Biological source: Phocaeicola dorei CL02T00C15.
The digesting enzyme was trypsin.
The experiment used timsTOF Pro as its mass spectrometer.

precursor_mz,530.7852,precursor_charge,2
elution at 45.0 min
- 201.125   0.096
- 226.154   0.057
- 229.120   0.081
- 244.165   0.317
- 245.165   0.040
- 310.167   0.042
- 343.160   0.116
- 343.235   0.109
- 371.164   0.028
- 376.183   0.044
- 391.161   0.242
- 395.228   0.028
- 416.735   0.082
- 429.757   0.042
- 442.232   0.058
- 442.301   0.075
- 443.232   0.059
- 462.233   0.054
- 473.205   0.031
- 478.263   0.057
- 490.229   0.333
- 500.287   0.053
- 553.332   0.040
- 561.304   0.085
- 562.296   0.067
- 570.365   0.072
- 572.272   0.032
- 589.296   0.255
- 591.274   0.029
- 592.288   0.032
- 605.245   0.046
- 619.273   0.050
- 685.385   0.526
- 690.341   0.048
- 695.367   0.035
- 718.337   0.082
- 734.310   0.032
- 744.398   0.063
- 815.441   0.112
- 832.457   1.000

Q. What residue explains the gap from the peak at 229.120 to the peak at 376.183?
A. The gap is 147.063, which matches phenylalanine (F), residue mass 147.068.

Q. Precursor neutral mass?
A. The neutral mass is 1059.556 Da, from (m/z − 1.00728) × 2.

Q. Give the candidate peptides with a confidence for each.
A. DIFDQVVPK
Est. probability: 99%

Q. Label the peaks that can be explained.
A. 244.165 is y_2; 343.235 is y_3; 442.301 is y_4; 570.365 is y_5; 685.385 is y_6; 832.457 is y_7; 416.735 is y_7²⁺; 229.120 is b_2; 376.183 is b_3; 619.273 is b_5; 718.337 is b_6; 226.154 is y_2-H2O; 553.332 is y_5-NH3; 815.441 is y_7-NH3; 473.205 is b_4-H2O; 201.125 is a_2; 591.274 is a_5; 343.160 is internal DQV; 391.161 is internal FDQ; 442.232 is internal DQVV; 490.229 is internal FDQV

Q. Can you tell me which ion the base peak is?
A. Peak m/z 832.457 -> y_7: the last 7 residues (FDQVVPK), charge 1+.